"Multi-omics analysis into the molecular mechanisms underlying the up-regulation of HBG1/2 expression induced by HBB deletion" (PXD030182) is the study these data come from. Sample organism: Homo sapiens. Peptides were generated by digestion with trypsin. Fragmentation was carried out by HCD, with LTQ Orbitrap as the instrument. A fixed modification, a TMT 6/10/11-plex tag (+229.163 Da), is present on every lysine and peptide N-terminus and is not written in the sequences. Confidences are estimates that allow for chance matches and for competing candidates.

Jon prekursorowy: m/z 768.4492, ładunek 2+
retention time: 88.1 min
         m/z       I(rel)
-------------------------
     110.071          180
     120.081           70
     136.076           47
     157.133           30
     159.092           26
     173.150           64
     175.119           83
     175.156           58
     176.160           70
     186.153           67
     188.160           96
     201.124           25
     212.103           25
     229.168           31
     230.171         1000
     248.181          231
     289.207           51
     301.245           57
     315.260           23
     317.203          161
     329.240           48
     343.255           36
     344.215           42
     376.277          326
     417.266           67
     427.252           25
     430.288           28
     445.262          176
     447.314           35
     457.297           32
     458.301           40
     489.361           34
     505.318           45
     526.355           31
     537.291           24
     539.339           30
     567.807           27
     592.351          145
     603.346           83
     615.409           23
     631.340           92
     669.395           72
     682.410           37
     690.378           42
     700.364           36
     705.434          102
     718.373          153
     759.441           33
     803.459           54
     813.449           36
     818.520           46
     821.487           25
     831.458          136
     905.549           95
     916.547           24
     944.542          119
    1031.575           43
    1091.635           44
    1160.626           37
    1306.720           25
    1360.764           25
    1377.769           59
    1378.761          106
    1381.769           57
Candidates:
  SQWSLLSEK | very high
Precursor mass error: +5.0 ppm | Intensity explained: 63% | Bond coverage: 8 of 8 | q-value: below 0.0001 | Taxon: Homo sapiens | Stretches of unproven order: none
Peak assignments:
230.171 → whole tag
376.277 → y_1
445.262 → b_2
317.203 → b_1
718.373 → b_4
592.351 → y_3
831.458 → b_5
944.542 → b_6
705.434 → y_4
905.549 → y_6
631.340 → b_3
603.346 → a_3
417.266 → a_2
803.459 → a_5
289.207 → a_1
818.520 → y_5
505.318 → y_2
1091.635 → y_7
1031.575 → b_7
344.215 → y_4-18^2+
690.378 → a_4
1160.626 → b_8
813.449 → b_5-18
700.364 → b_4-18
759.441 → parent-18^2+
159.092 → Imm-W
201.124 → internal-SL
427.252 → b_2-18
916.547 → a_6